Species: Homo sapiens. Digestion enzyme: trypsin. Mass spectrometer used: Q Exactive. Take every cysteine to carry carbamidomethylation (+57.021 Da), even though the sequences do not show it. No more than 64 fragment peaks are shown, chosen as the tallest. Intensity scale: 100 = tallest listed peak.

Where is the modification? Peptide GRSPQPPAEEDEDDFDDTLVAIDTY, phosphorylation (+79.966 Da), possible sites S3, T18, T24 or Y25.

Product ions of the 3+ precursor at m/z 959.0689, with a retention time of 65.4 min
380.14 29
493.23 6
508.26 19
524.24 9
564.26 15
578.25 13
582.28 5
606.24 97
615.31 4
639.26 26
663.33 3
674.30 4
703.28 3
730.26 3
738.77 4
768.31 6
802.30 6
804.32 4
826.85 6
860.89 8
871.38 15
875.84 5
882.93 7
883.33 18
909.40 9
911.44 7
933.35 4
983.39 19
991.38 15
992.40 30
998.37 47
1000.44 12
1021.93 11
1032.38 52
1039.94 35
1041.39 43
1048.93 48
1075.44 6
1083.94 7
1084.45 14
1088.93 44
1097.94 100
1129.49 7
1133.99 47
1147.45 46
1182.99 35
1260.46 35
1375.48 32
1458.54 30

GRS[Phospho]PQPPAEEDEDDFDDTLVAIDTY, modified at S3. Localization to S3 is in line with b5 at 606.24, b8 at 871.38 and b9 at 1000.44; localization to T18 is not. It is S3, and not T24, that fits b5 at 606.24, b19(2+) at 1097.94 and b20(2+) at 1147.45. Supporting ion data: b5 at 606.24, b19(2+) at 1097.94 and b20(2+) at 1147.45. Fit: S3, not Y25.

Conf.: confident
Identified fragments: y5 (582.28) | b5 (606.24) | b6 +P (703.28) | b8 +PA (871.38) | b9 +E (1000.44) | b10 +E (1129.49) | b14(2+) (802.30) | b15(2+) +F (875.84) | b16(2+) +D (933.35) | b18(2+) +DT (1041.39) | b19(2+) +L (1097.94) | b20(2+) +V (1147.45) | b21(2+) +A (1182.99) | y3-H2O (380.14) | y4-H2O (493.23) | y5-H2O (564.26) | y6-H2O (663.33) | b5-H3PO4 (508.26) | b9-NH3 (983.39) | b15-H3PO4(2+) (826.85) | b18-H3PO4(2+) (992.40) | b18-H2O(2+) (1032.38) | b19-H3PO4(2+) (1048.93) | b19-H2O(2+) (1088.93) | b21-H3PO4(2+) (1133.99) | a5 (578.25) | int. PPAEE (524.24)